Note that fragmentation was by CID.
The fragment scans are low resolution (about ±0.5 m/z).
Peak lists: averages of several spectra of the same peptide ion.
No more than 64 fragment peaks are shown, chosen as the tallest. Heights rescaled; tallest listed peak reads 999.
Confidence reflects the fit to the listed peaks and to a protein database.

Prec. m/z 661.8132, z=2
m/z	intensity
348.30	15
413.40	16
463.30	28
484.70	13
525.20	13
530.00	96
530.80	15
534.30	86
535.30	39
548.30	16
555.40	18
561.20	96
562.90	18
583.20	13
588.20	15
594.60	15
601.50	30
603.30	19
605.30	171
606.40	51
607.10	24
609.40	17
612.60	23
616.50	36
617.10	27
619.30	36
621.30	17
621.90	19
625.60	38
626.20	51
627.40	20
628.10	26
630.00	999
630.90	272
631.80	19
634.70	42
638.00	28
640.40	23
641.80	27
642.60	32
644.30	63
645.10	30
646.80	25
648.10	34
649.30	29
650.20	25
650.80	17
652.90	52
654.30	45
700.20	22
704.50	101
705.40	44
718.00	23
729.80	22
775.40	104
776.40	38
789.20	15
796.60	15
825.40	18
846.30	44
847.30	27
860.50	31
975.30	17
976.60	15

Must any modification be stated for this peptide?
Yes, it has oxidation on M3 and carbamidomethylation on C10.

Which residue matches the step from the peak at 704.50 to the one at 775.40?
Subtraction gives 70.90, which matches the residue mass of alanine (A) (71.04).

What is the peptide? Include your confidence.
AEM(ox)EAAVAAC(cam)KR
Assignment confidence: confident
Alternative assignments: none

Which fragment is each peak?
605.30 y5, 775.40 y7, 704.50 y6, 534.30 y4, 606.40 y5 isotope, 705.40 y6 isotope, 535.30 y4 isotope, 776.40 y7 isotope, 619.30 b6, 860.50 b9, 463.30 y3

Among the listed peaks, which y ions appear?
y3, y4, y5, y6 and y7.

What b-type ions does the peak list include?
b6 and b9.

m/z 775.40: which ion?
The peak at m/z 775.40 is assigned to y7, which represents the last 7 residues (AVAACKR), charge 1+.